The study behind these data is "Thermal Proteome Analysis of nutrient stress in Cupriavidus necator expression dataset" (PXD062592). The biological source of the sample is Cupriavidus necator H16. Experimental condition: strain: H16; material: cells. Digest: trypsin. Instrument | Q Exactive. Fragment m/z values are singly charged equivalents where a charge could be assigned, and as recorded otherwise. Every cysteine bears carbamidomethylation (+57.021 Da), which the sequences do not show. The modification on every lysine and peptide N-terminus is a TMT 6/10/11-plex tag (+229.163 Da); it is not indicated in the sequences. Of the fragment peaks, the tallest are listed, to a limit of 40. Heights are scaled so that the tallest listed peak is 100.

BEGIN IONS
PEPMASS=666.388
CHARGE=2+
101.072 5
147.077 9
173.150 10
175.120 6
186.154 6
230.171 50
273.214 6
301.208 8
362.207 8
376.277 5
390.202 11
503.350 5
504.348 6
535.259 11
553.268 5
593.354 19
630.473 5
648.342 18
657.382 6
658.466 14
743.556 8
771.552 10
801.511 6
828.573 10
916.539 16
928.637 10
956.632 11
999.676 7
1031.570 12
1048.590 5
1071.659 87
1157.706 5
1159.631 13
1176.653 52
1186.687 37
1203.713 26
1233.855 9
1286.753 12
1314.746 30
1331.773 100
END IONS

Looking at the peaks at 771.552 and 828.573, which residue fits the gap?
Observed difference: 57.021. Matching residue: glycine (G). Residue mass: 57.021.

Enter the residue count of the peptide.
8 amino acid residues.

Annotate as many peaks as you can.
imm(Q): 101.072
y1: 147.077
cleaved tag: 230.171
a1: 273.214
b1: 301.208
b7^2: 593.354
a2: 630.473
prec-18^2: 657.382
b2: 658.466
a3: 743.556
b3: 771.552
b4: 828.573
a5: 928.637
b5: 956.632
y7: 1031.570
b6: 1071.659
prec: 1331.773

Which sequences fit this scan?
AKLGQDNQ (confidence 0.99)

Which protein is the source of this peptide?
30S ribosomal protein S1 (rpsA, Q0KDH6), residues 557 to 564.